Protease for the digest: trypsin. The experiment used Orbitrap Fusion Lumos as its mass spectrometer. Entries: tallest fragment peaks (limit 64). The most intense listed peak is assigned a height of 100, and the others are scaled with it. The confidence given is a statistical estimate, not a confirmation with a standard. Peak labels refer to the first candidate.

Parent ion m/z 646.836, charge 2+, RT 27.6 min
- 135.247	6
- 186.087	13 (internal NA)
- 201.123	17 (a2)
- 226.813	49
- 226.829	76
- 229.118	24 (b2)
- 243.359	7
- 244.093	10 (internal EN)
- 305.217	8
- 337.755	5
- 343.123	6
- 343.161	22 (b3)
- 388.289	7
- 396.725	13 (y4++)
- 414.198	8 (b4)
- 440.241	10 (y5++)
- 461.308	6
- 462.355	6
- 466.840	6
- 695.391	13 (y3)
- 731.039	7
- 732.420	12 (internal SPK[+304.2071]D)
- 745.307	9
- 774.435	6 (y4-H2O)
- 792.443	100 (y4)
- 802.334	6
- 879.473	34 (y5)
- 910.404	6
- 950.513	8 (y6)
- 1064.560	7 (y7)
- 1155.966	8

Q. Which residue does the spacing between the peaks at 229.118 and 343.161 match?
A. The match is asparagine (N): gap 114.043, residue mass 114.043.

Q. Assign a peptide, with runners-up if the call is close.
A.
1. VENASPK[+304.2071]DE - high, 99%

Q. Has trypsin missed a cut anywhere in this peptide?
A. missed=1; after K7.

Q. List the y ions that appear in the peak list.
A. y3, y4, y5, y6 and y7.